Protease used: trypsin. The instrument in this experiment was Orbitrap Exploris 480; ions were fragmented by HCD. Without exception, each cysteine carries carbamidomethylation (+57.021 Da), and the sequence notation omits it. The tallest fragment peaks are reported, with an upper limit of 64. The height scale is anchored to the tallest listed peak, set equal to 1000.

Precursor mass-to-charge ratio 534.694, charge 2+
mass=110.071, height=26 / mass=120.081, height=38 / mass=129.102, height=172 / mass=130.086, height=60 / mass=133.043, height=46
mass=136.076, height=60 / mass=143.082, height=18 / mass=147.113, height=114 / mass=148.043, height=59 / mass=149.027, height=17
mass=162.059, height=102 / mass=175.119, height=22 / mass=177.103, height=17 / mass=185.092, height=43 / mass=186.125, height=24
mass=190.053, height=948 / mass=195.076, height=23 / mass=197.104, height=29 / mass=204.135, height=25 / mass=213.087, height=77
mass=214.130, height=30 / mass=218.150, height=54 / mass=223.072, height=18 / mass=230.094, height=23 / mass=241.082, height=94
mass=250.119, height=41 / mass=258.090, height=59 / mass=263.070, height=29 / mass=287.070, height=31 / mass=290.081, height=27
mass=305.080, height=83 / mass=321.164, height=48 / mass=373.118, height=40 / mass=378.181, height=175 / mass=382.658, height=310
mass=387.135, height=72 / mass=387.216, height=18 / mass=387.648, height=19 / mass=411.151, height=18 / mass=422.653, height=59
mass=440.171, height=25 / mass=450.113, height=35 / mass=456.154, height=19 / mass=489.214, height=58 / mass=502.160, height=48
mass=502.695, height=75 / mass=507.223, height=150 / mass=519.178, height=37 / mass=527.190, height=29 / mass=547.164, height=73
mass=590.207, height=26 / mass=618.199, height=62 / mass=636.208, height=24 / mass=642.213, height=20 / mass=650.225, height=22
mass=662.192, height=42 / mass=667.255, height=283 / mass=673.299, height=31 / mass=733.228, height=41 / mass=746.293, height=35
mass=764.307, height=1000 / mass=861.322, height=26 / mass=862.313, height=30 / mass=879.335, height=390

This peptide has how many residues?
Its length is 8 residues.

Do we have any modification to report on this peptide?
The answer is yes: acetylation on the N-terminus and oxidation on M1.

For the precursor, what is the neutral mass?
1067.373 Da; that is (m/z − 1.00728) times 2.

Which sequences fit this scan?
[+42.0106]-M[+15.9949]DPCECAK
Assignment confidence: 99%

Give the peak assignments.
129.10 (y1-H2O), 130.09 (y1-NH3), 133.04 (C(cam) immonium), 147.11 (y1), 162.06 (a1), 185.09 (int(DP-CO)), 190.05 (b1), 213.09 (int(DP)), 218.15 (y2), 230.09 (int(PC-CO)), 241.08 (b2-CH4SO), 258.09 (int(PC)), 287.07 (b2-H2O), 290.08 (int(CE)), 305.08 (b2), 373.12 (int(DPC)), 378.18 (y3), 382.66 (y6++), 387.14 (int(PCE)), 440.17 (y7++), 450.11 (int(CEC)), 489.21 (y4-H2O), 502.16 (int(DPCE)), 502.70 (parent-CH4SO++), 507.22 (y4), 547.16 (int(PCEC)), 618.20 (int(PCECA)), 650.23 (y5-NH3), 667.26 (y5), 746.29 (y6-H2O), 764.31 (y6), 861.32 (y7-H2O), 862.31 (y7-NH3), 879.34 (y7)